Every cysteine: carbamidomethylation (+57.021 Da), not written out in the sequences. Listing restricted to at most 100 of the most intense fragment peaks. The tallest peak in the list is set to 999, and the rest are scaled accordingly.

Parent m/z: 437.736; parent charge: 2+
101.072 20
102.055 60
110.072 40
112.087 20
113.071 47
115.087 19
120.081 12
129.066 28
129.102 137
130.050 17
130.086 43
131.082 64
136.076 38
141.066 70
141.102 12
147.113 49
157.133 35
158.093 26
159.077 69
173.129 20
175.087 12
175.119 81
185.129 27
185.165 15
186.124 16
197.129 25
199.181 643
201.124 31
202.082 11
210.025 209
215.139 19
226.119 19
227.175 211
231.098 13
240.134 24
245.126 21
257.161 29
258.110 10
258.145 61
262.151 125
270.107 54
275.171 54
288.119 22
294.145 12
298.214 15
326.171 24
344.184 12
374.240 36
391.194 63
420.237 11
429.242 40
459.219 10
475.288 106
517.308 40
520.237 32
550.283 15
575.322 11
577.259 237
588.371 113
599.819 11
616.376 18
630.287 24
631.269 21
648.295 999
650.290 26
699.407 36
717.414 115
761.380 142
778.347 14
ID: LLAGEESR (0.99)
Modified residues: none | Formula: C36H63N11O14 | Calculated monoisotopic mass: 873.4556 Da | Share of listed intensity explained: 60% | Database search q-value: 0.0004 | Taxon: Burkholderia thailandensis | Measured neutral mass: 873.457 Da
Peak identities: {"int. AG-CO": 101.072, "imm. E": 102.055, "imm. R-NH3": 112.087, "int. AG": 129.066, "int. LA-CO": 157.133, "y1-NH3": 158.093, "y1": 175.119, "int. LA": 185.129, "a2": 199.181, "b2": 227.175, "y2-NH3": 245.126, "int. AGE": 258.110, "y2": 262.151, "b3": 298.214, "y3": 391.194, "y4": 520.237, "y5": 577.259, "y6-H2O": 630.287, "y6-NH3": 631.269, "y6": 648.295, "y7": 761.380}

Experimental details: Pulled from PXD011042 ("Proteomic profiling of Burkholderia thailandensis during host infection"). Organisms in this study: Homo sapiens and Burkholderia thailandensis. Sample details: extract: total lysate (input); fraction: gel band 10. The peptides result from digestion with trypsin. Mass spectrometer used: Q Exactive.